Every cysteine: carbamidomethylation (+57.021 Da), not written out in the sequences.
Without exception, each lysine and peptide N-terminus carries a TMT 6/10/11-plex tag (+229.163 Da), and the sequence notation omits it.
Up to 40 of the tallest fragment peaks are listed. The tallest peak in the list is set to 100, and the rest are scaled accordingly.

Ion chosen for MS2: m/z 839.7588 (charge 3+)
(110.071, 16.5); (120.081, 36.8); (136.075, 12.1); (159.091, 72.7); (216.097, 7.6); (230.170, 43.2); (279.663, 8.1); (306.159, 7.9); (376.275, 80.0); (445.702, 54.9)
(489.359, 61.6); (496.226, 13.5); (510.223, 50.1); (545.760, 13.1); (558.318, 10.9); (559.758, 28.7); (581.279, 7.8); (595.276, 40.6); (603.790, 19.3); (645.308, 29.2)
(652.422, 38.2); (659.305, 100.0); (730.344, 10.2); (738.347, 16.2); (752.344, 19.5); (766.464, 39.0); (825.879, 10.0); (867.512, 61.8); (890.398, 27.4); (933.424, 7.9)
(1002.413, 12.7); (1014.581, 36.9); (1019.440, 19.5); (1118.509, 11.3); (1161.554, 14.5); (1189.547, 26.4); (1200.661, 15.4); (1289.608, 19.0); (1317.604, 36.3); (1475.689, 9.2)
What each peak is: 120.08 (immonium F) | 136.08 (immonium Y) | 159.09 (immonium W) | 216.10 (internal TN) | 230.17 (whole tag) | 279.66 (b(3) 2+) | 376.28 (y(1)) | 445.70 (b(6) 2+) | 489.36 (y(2)) | 510.22 (b(7) 2+) | 558.32 (b(3)) | 559.76 (b(8) 2+) | 595.28 (b(9) 2+) | 652.42 (y(3)) | 659.31 (b(10) 2+) | 752.34 (b(11) 2+) | 766.46 (y(4)) | 825.88 (b(12) 2+) | 867.51 (y(5)) | 890.40 (b(6)) | 933.42 (b(14) 2+) | 1002.41 (b(7)-NH3) | 1014.58 (y(6)) | 1019.44 (b(7)) | 1118.51 (b(8)) | 1161.55 (a(9)) | 1189.55 (b(9)) | 1200.66 (y(7)) | 1289.61 (a(10)) | 1317.60 (b(10))
Peptide: GRDCGDEVAQWFTNYLK 99%
Molecular formula: C106[13C]8H171N27[15N]2O33S
Theoretical neutral mass: 2516.2524 Da
Mass error: +0.9 ppm
Matched intensity: 88%
Cleavages seen: 12 of 16
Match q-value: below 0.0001
Protein match: Mitochondrial amidoxime reducing component 2 (Mtarc2, Q922Q1)

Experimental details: Sample from Mus musculus. Sample conditions: strain: C57BL/6N; sex: male and female mixed in TMT set. Proteins were cut into peptides with trypsin. Instrument = Orbitrap Exploris 240; fragmentation = HCD.